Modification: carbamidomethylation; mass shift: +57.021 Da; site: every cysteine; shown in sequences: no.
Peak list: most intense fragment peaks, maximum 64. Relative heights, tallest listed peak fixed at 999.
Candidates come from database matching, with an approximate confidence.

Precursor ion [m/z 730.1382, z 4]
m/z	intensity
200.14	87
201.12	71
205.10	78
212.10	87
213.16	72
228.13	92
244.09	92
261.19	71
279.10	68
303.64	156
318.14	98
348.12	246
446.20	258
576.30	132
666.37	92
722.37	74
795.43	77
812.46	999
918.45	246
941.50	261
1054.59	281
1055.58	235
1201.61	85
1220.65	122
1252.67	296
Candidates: {"VSSFNETTIKIPGYQPTIEPNNLQVK": 0.60}
Ion assignments: 812.46 [y7], 1252.67 [y11], 1054.59 [y9], 941.50 [y8], 446.20 [PGYQ internal], 1220.65 [b11], 318.14 [PGY internal], 244.09 [NE internal], 228.13 [NL internal], 200.14 [NL-CO internal], 212.10 [PN internal], 795.43 [y7-NH3]

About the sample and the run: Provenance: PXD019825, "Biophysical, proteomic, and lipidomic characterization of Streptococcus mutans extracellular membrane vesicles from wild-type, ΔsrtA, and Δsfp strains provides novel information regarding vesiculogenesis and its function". Sampled organism(s): Streptococcus mutans serotype C. Conditions of this sample: material: cytoplasmic membrane; medium: Terleckyj defined medium; genotype: srtA deletion. Proteins were digested with trypsin. Measurements were performed with Q Exactive HF as the instrument.